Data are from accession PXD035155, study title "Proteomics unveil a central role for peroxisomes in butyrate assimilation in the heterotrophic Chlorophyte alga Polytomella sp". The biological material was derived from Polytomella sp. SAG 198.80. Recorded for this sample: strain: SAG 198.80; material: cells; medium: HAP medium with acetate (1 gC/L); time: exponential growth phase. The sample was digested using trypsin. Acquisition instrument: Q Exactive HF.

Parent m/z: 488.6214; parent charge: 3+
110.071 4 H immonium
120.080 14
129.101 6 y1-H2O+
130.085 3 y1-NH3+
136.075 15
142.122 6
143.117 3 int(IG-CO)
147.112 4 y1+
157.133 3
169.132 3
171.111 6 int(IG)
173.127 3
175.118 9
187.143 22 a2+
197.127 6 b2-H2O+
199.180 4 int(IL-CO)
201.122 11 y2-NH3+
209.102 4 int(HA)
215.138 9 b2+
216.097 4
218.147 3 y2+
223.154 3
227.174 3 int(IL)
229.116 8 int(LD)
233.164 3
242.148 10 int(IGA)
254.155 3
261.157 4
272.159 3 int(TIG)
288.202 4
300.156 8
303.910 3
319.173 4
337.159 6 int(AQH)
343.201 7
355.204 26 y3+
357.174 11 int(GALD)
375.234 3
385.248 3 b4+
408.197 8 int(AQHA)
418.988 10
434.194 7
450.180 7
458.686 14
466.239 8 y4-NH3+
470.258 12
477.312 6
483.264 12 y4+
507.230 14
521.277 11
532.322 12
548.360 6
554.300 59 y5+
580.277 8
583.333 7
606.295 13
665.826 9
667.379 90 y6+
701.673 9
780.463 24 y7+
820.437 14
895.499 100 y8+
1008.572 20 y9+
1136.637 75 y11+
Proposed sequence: LTIGALDILAQHAK - 99%
Mods: none; Elemental formula: C66H114N18O19; Theoretical neutral mass: 1462.8508 Da; Precursor error: -5.7 ppm; Explained intensity: 68%; Backbone bonds with an ion: 12 of 13; Residues whose order the peaks leave open: L1-T2